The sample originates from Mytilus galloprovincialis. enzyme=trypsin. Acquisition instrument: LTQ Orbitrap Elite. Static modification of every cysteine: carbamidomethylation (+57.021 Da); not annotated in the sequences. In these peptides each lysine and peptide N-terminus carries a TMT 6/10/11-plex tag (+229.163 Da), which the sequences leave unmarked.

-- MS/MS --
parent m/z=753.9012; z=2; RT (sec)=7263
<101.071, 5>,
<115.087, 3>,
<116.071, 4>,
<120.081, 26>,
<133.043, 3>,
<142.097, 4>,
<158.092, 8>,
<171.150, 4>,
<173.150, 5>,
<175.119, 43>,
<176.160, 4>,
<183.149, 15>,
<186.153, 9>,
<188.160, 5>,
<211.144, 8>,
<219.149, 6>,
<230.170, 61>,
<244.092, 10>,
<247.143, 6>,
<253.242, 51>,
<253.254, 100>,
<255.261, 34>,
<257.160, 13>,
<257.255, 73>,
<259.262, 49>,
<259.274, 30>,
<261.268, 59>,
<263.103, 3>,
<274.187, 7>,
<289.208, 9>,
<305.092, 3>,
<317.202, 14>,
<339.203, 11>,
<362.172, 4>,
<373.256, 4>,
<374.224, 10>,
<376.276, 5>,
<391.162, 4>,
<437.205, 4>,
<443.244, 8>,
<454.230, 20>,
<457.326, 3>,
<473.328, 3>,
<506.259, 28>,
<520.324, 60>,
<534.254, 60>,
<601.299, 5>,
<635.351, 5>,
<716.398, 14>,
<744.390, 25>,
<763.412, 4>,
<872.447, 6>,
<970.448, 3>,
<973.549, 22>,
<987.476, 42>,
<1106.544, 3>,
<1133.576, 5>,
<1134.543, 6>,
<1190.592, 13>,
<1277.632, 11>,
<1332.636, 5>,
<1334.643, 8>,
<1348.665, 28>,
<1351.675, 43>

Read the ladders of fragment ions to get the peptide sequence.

Precursor: m/z 753.9012; charge: 2+; neutral mass: 1505.788 Da.

y-ion series, C-terminus onward, starting at 19.018 (water plus a proton):
y1 175.119: +156.101 = R
y2 274.187: +99.068 = V
y3 373.256: +99.069 = V
y4 520.324: +147.068 = F
y5 635.351: +115.027 = D
y6 763.412: +128.061 = Q
y8 973.549: +210.137 = perhaps L/I + P (order unknown)
y9 1133.576: +160.027 = C(+57.02)
y10 1190.592: +57.016 = G
Gap from the last y ion to MH+: 316.20 = S with the terminal +229.16

b ions, from the N-terminus, starting at a proton (1.007):
b1 317.202: +316.195 = S with the terminal +229.16
b2 374.224: +57.022 = G
b3 534.254: +160.030 = C(+57.02)
b5 744.390: +210.136 = perhaps L/I + P (order unknown)
b6 872.447: +128.057 = Q
b7 987.476: +115.029 = D
b8 1134.543: +147.067 = F
The gap from the last b ion to the whole peptide (MH+, less water) is 354.24, which corresponds to a gap, not read here

Combined: SGC<gap 210.136>QDFVVR. These steps give only the mass of each gap.

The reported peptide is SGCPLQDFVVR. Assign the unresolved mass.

- PL: calculated 210.137, observed 210.136
Whole peptide: calculated 1505.786 Da, measured 1505.788.

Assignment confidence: firm, 99%
Assigned peaks: 101.071: immonium Q | 120.081: immonium F | 133.043: immonium C(cam) | 158.092: y1-NH3 | 175.119: y1 | 230.170: cleaved tag | 257.160: y2-NH3 | 274.187: y2 | 289.208: a1 | 317.202: b1 | 339.203: PLQ internal | 362.172: DFV internal | 373.256: y3 | 374.224: b2 | 391.162: QDF internal | 454.230: PLQD internal | 506.259: a3 | 520.324: y4 | 534.254: b3 | 601.299: PLQDF internal | 635.351: y5 | 716.398: a5 | 744.390: b5 | 763.412: y6 | 872.447: b6 | 970.448: b7-NH3 | 973.549: y8 | 987.476: b7 | 1106.544: a8 | 1133.576: y9 | 1134.543: b8 | 1190.592: y10